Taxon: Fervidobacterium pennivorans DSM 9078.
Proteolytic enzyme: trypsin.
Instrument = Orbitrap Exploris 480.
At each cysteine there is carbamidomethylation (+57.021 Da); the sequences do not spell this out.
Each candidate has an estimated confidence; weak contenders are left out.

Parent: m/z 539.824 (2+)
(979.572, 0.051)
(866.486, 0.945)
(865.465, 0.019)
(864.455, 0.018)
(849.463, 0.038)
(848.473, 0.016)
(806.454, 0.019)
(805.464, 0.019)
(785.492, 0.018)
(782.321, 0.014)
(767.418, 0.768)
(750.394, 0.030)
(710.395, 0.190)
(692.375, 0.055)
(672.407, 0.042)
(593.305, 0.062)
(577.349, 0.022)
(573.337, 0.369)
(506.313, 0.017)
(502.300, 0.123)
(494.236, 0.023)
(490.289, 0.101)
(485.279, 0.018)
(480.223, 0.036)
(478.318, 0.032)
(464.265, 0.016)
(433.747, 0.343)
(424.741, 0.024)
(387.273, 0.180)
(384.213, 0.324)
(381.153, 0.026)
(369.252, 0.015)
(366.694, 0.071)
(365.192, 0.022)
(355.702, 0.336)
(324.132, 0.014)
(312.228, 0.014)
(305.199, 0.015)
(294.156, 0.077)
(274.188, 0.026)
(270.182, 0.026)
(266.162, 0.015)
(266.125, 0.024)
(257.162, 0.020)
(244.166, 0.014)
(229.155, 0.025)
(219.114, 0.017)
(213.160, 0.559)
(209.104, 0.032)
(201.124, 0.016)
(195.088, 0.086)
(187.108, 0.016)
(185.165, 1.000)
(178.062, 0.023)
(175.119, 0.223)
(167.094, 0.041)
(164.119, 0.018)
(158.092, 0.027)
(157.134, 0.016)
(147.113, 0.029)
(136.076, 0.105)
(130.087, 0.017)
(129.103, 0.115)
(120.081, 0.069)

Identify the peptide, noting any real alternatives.
VIVGHADIVR (very strong, 99%)

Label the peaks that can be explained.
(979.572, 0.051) y9
(866.486, 0.945) y8
(865.465, 0.019) unknown
(864.455, 0.018) unknown
(849.463, 0.038) y8-NH3
(848.473, 0.016) y8-H2O
(806.454, 0.019) unknown
(805.464, 0.019) b8
(785.492, 0.018) unknown
(782.321, 0.014) unknown
(767.418, 0.768) y7
(750.394, 0.030) y7-NH3
(710.395, 0.190) y6
(692.375, 0.055) b7
(672.407, 0.042) unknown
(593.305, 0.062) unknown
(577.349, 0.022) b6
(573.337, 0.369) y5
(506.313, 0.017) b5
(502.300, 0.123) y4
(494.236, 0.023) unknown
(490.289, 0.101) y9++
(485.279, 0.018) unknown
(480.223, 0.036) unknown
(478.318, 0.032) a5
(464.265, 0.016) unknown
(433.747, 0.343) y8++
(424.741, 0.024) y8-H2O++
(387.273, 0.180) y3
(384.213, 0.324) y7++
(381.153, 0.026) int. GHAD
(369.252, 0.015) b4
(366.694, 0.071) unknown
(365.192, 0.022) int. VGHA
(355.702, 0.336) y6++
(324.132, 0.014) int. HAD
(312.228, 0.014) b3
(305.199, 0.015) unknown
(294.156, 0.077) int. VGH
(274.188, 0.026) y2
(270.182, 0.026) int. IVG
(266.162, 0.015) unknown
(266.125, 0.024) int. GHA
(257.162, 0.020) y2-NH3
(244.166, 0.014) unknown
(229.155, 0.025) unknown
(219.114, 0.017) unknown
(213.160, 0.559) b2
(209.104, 0.032) int. HA
(201.124, 0.016) unknown
(195.088, 0.086) int. GH
(187.108, 0.016) unknown
(185.165, 1.000) a2
(178.062, 0.023) unknown
(175.119, 0.223) y1
(167.094, 0.041) int. GH-CO
(164.119, 0.018) unknown
(158.092, 0.027) y1-NH3
(157.134, 0.016) unknown
(147.113, 0.029) unknown
(136.076, 0.105) unknown
(130.087, 0.017) unknown
(129.103, 0.115) unknown
(120.081, 0.069) unknown

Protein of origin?
Transcriptional regulator with HTH domain and aminotransferase domain (Ferpe_0343, H9UAE1), residues 256 to 265.

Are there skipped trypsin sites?
None.

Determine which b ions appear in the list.
b2, b3, b4, b5, b6, b7 and b8.